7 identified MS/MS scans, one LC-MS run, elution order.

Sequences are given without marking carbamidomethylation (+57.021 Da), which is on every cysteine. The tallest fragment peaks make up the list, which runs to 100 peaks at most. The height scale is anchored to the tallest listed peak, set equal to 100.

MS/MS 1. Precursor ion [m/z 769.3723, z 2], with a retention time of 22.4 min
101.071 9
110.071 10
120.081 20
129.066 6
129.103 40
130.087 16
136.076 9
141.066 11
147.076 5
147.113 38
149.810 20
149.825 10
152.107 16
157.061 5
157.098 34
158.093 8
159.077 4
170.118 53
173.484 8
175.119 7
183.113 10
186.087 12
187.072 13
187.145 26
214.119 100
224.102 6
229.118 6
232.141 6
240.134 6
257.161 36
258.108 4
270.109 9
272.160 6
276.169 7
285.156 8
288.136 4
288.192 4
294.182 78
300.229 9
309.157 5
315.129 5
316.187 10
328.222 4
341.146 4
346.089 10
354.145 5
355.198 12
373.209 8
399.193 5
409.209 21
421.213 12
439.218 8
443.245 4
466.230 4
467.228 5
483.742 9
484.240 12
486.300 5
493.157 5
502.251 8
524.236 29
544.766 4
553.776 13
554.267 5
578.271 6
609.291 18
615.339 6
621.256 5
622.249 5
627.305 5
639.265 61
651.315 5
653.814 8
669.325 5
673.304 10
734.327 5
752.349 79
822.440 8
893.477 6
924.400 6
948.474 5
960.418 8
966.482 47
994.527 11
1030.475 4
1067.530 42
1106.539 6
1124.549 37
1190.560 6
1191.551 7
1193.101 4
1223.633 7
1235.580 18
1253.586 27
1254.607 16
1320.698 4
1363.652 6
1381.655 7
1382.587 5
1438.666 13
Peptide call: VGGAEGTK[hydroxyisobutyryl]LDDDFK
Estimated confidence: 90%
Alternatives: n/a
Cleavages seen: 13 of 13
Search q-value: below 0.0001
Labelled peaks:
- 147.113: y1
- 294.182: y2
- 409.209: y3
- 524.236: y4
- 639.265: y5
- 752.349: y6
- 966.482: y7
- 483.742: y7^2+
- 1067.530: y8
- 1124.549: y9
- 1253.586: y10
- 627.305: y10^2+
- 1381.655: y12
- 1438.666: y13
- 157.098: b2
- 214.119: b3
- 285.156: b4
- 130.087: y1-NH3
- 276.169: y2-H2O
- 621.256: y5-H2O
- 948.474: y7-H2O
- 1106.539: y9-H2O
- 553.776: y9-H2O^2+
- 1235.580: y10-H2O
- 653.814: y11-H2O^2+
- 1363.652: y12-H2O
- 129.103: a2
- 257.161: a4
- 101.071: internal-GA-CO
- 129.066: internal-GA
- 141.066: internal-GT-H2O
- 159.077: internal-GT
- 186.087: internal-GGA
- 187.072: internal-EG
- 229.118: internal-LD
- 258.108: internal-GAE
- 288.192: internal-TK[hydroxyisobutyryl]-CO
- 300.229: internal-K[hydroxyisobutyryl]L-CO
- 315.129: internal-GGAE
- 316.187: internal-TK[hydroxyisobutyryl]
- 328.222: internal-K[hydroxyisobutyryl]L
- 346.089: internal-DDD
- 355.198: internal-GTK[hydroxyisobutyryl]-H2O
- 373.209: internal-GTK[hydroxyisobutyryl]
- 493.157: internal-DDDF
- 502.251: internal-EGTK[hydroxyisobutyryl]
- 120.081: Imm-F

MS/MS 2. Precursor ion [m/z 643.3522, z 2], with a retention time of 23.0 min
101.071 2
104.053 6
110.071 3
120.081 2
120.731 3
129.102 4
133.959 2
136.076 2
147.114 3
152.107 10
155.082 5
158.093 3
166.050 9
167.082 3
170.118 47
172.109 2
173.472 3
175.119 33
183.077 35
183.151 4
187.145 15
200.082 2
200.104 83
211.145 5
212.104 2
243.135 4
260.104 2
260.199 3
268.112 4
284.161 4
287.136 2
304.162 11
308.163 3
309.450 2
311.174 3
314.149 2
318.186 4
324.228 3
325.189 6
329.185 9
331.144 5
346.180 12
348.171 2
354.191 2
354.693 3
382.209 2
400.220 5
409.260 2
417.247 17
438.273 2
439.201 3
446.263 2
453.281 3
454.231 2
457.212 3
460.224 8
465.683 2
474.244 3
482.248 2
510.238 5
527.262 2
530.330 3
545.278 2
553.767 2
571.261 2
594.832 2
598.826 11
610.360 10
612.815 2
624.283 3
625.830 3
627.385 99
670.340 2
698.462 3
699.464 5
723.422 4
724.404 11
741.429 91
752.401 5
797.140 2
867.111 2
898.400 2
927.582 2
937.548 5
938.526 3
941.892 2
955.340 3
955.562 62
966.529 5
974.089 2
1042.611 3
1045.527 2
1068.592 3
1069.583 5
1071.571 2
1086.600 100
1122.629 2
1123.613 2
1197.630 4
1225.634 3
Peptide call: AQMK[hydroxyisobutyryl]NPILER
Estimated confidence: 90%
Alternatives: n/a
Cleavages seen: 8 of 9
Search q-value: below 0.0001
Labelled peaks:
- 175.119: y1
- 304.162: y2
- 417.247: y3
- 530.330: y4
- 627.385: y5
- 741.429: y6
- 955.562: y7
- 1086.600: y8
- 200.104: b2
- 331.144: b3
- 545.278: b4
- 158.093: y1-NH3
- 287.136: y2-NH3
- 400.220: y3-NH3
- 610.360: y5-NH3
- 723.422: y6-H2O
- 724.404: y6-NH3
- 937.548: y7-H2O
- 938.526: y7-NH3
- 1068.592: y8-H2O
- 1069.583: y8-NH3
- 1197.630: y9-NH3
- 598.826: y9-H2O^2+
- 183.077: b2-NH3
- 527.262: b4-H2O
- 172.109: a2
- 183.151: internal-PI-CO
- 211.145: internal-PI
- 212.104: internal-NP
- 243.135: internal-LE
- 318.186: internal-MK[hydroxyisobutyryl]-CO
- 324.228: internal-PIL
- 325.189: internal-NPI
- 329.185: internal-K[hydroxyisobutyryl]N
- 346.180: internal-MK[hydroxyisobutyryl]
- 438.273: internal-NPIL
- 460.224: internal-MK[hydroxyisobutyryl]N
- 101.071: Imm-Q
- 104.053: Imm-M

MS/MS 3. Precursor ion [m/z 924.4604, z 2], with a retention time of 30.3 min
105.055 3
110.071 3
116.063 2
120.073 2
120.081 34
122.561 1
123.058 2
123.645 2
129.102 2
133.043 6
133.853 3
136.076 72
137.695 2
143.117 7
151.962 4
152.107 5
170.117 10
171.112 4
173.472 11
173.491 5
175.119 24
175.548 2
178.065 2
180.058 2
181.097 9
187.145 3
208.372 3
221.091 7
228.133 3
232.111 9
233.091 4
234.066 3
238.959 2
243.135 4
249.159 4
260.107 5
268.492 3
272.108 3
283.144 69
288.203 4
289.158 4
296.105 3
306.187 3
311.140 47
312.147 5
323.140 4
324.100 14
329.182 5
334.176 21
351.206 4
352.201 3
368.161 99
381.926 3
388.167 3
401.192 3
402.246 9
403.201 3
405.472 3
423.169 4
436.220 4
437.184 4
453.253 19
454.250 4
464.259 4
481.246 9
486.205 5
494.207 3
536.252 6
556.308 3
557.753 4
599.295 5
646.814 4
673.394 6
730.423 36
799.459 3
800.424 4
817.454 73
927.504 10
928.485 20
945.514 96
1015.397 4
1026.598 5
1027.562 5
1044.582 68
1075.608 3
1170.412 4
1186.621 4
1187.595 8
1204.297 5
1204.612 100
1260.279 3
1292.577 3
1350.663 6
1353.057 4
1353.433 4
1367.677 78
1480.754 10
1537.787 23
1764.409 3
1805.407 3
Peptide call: FYGLYCVQSGGK[hydroxyisobutyryl]NIR
Estimated confidence: 90%
Alternatives: n/a
Cleavages seen: 12 of 14
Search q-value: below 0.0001
Labelled peaks:
- 175.119: y1
- 288.203: y2
- 402.246: y3
- 673.394: y5
- 730.423: y6
- 817.454: y7
- 945.514: y8
- 1044.582: y9
- 1204.612: y10
- 1367.677: y11
- 1480.754: y12
- 1537.787: y13
- 311.140: b2
- 368.161: b3
- 481.246: b4
- 800.424: y7-NH3
- 927.504: y8-H2O
- 928.485: y8-NH3
- 464.259: y8-H2O^2+
- 1027.562: y9-NH3
- 1187.595: y10-NH3
- 283.144: a2
- 453.253: a4
- 143.117: internal-GL-CO
- 171.112: internal-GL
- 221.091: internal-YG
- 228.133: internal-VQ
- 232.111: internal-CV-CO
- 260.107: internal-CV
- 296.105: internal-YC-CO
- 324.100: internal-YC
- 329.182: internal-K[hydroxyisobutyryl]N
- 334.176: internal-YGL
- 388.167: internal-CVQ
- 423.169: internal-YCV
- 437.184: internal-LYC
- 494.207: internal-GLYC
- 536.252: internal-LYCV
- 120.081: Imm-F
- 133.043: Imm-C(cam)
- 136.076: Imm-Y

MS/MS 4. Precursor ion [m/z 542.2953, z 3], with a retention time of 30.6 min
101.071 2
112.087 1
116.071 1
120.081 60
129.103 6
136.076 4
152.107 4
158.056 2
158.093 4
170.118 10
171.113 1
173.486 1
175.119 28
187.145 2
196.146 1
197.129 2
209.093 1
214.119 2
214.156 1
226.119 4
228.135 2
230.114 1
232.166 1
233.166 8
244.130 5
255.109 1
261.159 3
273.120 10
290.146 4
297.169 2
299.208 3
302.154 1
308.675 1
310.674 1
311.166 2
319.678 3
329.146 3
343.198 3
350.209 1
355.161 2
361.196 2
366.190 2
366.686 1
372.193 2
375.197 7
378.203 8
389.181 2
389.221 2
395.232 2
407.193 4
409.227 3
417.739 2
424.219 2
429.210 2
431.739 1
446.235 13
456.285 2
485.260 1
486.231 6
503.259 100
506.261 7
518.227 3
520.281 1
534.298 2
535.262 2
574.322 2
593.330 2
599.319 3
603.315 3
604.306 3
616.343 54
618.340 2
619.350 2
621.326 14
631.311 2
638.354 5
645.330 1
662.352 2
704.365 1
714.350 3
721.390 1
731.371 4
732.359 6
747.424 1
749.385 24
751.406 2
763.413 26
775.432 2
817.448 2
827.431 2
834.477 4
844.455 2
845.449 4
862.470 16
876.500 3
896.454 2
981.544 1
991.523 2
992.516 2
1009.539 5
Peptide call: DKYK[hydroxyisobutyryl]QIFLGGVDR
Estimated confidence: 90%
Alternatives: n/a
Cleavages seen: 10 of 12
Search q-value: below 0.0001
Labelled peaks:
- 175.119: y1
- 290.146: y2
- 446.235: y4
- 503.259: y5
- 616.343: y6
- 308.675: y6^2+
- 763.413: y7
- 876.500: y8
- 244.130: b2
- 407.193: b3
- 621.326: b4
- 311.166: b4^2+
- 749.385: b5
- 375.197: b5^2+
- 862.470: b6
- 431.739: b6^2+
- 1009.539: b7
- 158.093: y1-NH3
- 273.120: y2-NH3
- 372.193: y3-NH3
- 429.210: y4-NH3
- 486.231: y5-NH3
- 599.319: y6-NH3
- 226.119: b2-H2O
- 389.181: b3-H2O
- 603.315: b4-H2O
- 604.306: b4-NH3
- 731.371: b5-H2O
- 732.359: b5-NH3
- 366.190: b5-H2O^2+
- 366.686: b5-NH3^2+
- 844.455: b6-H2O
- 845.449: b6-NH3
- 991.523: b7-H2O
- 992.516: b7-NH3
- 593.330: a4
- 721.390: a5
- 834.477: a6
- 981.544: a7
- 171.113: internal-LG
- 214.119: internal-GGV
- 228.135: internal-LGG
- 233.166: internal-IF-CO
- 261.159: internal-IF
- 329.146: internal-GGVD
- 343.198: internal-K[hydroxyisobutyryl]Q
- 350.209: internal-YK[hydroxyisobutyryl]-CO
- 378.203: internal-YK[hydroxyisobutyryl]
- 389.221: internal-QIF
- 456.285: internal-K[hydroxyisobutyryl]QI
- 506.261: internal-YK[hydroxyisobutyryl]Q
- 619.350: internal-YK[hydroxyisobutyryl]QI
- 101.071: Imm-Q
- 112.087: Imm-R-NH3
- 120.081: Imm-F
- 136.076: Imm-Y

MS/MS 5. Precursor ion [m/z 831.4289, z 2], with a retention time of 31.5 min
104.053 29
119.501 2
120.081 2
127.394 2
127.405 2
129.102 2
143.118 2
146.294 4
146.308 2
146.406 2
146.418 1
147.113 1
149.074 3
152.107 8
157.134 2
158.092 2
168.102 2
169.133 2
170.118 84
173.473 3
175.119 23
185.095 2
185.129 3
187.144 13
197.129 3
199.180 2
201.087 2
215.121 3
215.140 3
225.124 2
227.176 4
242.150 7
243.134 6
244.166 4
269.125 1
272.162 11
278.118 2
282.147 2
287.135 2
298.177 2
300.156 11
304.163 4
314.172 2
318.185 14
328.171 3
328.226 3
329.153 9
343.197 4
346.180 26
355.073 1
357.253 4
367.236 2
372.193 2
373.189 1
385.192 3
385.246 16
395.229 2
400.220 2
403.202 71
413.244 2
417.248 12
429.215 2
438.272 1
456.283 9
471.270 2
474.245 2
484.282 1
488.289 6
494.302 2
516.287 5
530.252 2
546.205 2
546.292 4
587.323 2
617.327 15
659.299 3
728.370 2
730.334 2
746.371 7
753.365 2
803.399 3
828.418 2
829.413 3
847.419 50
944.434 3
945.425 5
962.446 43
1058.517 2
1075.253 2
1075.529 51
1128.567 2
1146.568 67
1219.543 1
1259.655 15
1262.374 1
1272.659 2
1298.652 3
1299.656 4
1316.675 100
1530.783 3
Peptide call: MK[hydroxyisobutyryl]GLALDTEAELER
Estimated confidence: 90%
Alternatives: n/a
Cleavages seen: 12 of 13
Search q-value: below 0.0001
Labelled peaks:
- 175.119: y1
- 304.163: y2
- 417.248: y3
- 546.292: y4
- 617.327: y5
- 746.371: y6
- 847.419: y7
- 962.446: y8
- 1075.529: y9
- 1146.568: y10
- 1259.655: y11
- 1316.675: y12
- 346.180: b2
- 403.202: b3
- 516.287: b4
- 587.323: b5
- 158.092: y1-NH3
- 287.135: y2-NH3
- 400.220: y3-NH3
- 829.413: y7-H2O
- 944.434: y8-H2O
- 945.425: y8-NH3
- 1128.567: y10-H2O
- 1298.652: y12-H2O
- 1299.656: y12-NH3
- 328.171: b2-H2O
- 329.153: b2-NH3
- 385.192: b3-H2O
- 318.185: a2
- 488.289: a4
- 157.134: internal-LA-CO
- 185.129: internal-LA
- 201.087: internal-EA
- 215.140: internal-EL-CO
- 225.124: internal-EL-H2O
- 242.150: internal-GLA
- 243.134: internal-EL
- 244.166: internal-K[hydroxyisobutyryl]G-CO
- 272.162: internal-K[hydroxyisobutyryl]G
- 300.156: internal-ALD
- 314.172: internal-AEL
- 385.246: internal-K[hydroxyisobutyryl]GL
- 413.244: internal-LALD
- 456.283: internal-K[hydroxyisobutyryl]GLA
- 104.053: Imm-M

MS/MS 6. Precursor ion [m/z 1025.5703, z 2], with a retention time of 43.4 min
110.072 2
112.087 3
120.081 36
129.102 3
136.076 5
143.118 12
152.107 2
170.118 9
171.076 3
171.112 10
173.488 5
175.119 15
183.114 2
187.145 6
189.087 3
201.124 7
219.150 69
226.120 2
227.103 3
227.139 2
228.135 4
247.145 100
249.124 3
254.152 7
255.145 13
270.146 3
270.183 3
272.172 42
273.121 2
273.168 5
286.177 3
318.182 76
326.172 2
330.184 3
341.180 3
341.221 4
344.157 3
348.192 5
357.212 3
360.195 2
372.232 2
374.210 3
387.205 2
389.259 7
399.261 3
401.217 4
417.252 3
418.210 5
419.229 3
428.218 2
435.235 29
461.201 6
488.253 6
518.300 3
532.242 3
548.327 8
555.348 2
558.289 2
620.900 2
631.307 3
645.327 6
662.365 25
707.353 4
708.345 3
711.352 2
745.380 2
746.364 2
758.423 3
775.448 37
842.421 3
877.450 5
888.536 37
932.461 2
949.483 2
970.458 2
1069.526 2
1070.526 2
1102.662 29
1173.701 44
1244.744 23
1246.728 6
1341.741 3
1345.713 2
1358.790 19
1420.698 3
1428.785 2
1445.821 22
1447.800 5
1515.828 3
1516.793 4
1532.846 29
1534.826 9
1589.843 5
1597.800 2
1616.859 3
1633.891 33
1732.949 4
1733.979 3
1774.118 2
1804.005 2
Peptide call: FVAVTSSNAAK[hydroxyisobutyryl]ILNLYPR
Estimated confidence: 90%
Alternatives: n/a
Cleavages seen: 16 of 17
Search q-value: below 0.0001
Labelled peaks:
- 175.119: y1
- 272.172: y2
- 435.235: y3
- 548.327: y4
- 662.365: y5
- 775.448: y6
- 888.536: y7
- 1102.662: y8
- 1173.701: y9
- 1244.744: y10
- 1358.790: y11
- 1445.821: y12
- 1532.846: y13
- 1633.891: y14
- 1732.949: y15
- 1804.005: y16
- 247.145: b2
- 318.182: b3
- 417.252: b4
- 518.300: b5
- 877.450: b9
- 255.145: y2-NH3
- 418.210: y3-NH3
- 645.327: y5-NH3
- 758.423: y6-NH3
- 1341.741: y11-NH3
- 1428.785: y12-NH3
- 1515.828: y13-NH3
- 1616.859: y14-NH3
- 219.150: a2
- 389.259: a4
- 143.118: internal-VA-CO
- 171.076: internal-TS-H2O
- 171.112: internal-VA
- 183.114: internal-VT-H2O
- 189.087: internal-TS
- 201.124: internal-VT
- 228.135: internal-LN
- 270.183: internal-VAV
- 273.121: internal-SNA
- 286.177: internal-AK[hydroxyisobutyryl]
- 341.221: internal-ILN
- 344.157: internal-SNAA
- 357.212: internal-AAK[hydroxyisobutyryl]
- 374.210: internal-LYP
- 399.261: internal-AK[hydroxyisobutyryl]I
- 488.253: internal-NLYP
- 555.348: internal-K[hydroxyisobutyryl]ILN
- 112.087: Imm-R-NH3
- 120.081: Imm-F
- 136.076: Imm-Y

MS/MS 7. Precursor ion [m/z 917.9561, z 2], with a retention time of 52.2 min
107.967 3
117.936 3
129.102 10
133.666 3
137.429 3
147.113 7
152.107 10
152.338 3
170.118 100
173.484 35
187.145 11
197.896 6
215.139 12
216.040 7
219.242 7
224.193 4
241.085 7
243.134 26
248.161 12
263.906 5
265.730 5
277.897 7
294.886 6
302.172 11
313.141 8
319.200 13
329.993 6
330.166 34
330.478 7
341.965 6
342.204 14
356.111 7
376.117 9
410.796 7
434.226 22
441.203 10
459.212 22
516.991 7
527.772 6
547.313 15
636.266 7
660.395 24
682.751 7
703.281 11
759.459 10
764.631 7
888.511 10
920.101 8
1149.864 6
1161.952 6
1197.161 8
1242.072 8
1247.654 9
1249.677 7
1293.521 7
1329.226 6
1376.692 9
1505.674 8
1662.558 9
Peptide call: DK[hydroxyisobutyryl]EEDMLEVLLDATK
Estimated confidence: 90%
Alternatives: n/a
Cleavages seen: 12 of 14
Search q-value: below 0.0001
Labelled peaks:
- 147.113: y1
- 248.161: y2
- 319.200: y3
- 434.226: y4
- 547.313: y5
- 660.395: y6
- 759.459: y7
- 888.511: y8
- 1247.654: y11
- 1376.692: y12
- 330.166: b2
- 459.212: b3
- 703.281: b5
- 129.102: y1-H2O
- 313.141: b2-NH3
- 441.203: b3-H2O
- 302.172: a2
- 342.204: internal-LEV
- 376.117: internal-EDM

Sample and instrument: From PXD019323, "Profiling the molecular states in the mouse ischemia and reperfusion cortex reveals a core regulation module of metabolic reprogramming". Species of origin: Mus musculus. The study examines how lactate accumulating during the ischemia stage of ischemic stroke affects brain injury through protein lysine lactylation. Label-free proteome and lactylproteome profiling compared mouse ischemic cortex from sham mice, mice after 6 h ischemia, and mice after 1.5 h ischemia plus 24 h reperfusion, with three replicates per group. The protease here was trypsin. Peptides were fragmented with HCD and the spectra were recorded on Q Exactive Plus.